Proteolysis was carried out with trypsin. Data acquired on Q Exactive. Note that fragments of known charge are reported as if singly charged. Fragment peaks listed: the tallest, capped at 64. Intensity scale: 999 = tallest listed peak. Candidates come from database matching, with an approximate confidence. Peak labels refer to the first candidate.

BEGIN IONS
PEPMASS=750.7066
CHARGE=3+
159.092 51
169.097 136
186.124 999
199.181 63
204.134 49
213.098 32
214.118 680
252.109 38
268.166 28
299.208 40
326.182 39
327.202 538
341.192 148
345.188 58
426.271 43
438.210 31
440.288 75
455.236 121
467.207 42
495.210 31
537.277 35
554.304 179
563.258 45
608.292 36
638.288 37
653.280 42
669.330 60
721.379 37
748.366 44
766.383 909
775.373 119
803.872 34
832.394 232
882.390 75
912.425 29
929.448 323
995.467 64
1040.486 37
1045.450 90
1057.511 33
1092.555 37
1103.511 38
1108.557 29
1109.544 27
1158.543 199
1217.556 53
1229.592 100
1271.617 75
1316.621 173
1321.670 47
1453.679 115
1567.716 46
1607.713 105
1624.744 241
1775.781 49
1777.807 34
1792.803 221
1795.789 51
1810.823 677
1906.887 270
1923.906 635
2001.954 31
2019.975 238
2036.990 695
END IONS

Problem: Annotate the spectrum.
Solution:
- imm W, 159.092
- a2, 186.124
- y2, 204.134
- b2, 214.118
- internal-NH, 252.109
- a3, 299.208
- b3, 327.202
- y3, 341.192
- y4-NH3, 438.210
- b4, 440.288
- y4, 455.236
- internal-WGNH, 495.210
- y5-NH3, 537.277
- y5, 554.304
- internal-PDVNH, 563.258
- y6, 669.330
- y7-H2O, 748.366
- y7, 766.383
- y15-H2O++, 803.872
- y8-NH3, 912.425
- y8, 929.448
- y9-NH3, 1040.486
- y9, 1057.511
- b10, 1092.555
- y10, 1158.543
- y11, 1229.592
- y12, 1316.621
- b12, 1321.670
- y13, 1453.679
- y14, 1567.716
- y15-NH3, 1607.713
- y15, 1624.744
- y16-H2O, 1792.803
- y16, 1810.823
- y17-NH3, 1906.887
- y17, 1923.906
- y18-NH3, 2019.975
- y18, 2036.990

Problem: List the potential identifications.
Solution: NVIIWGNHSATQYPDVNHGK
Est. probability: 0.99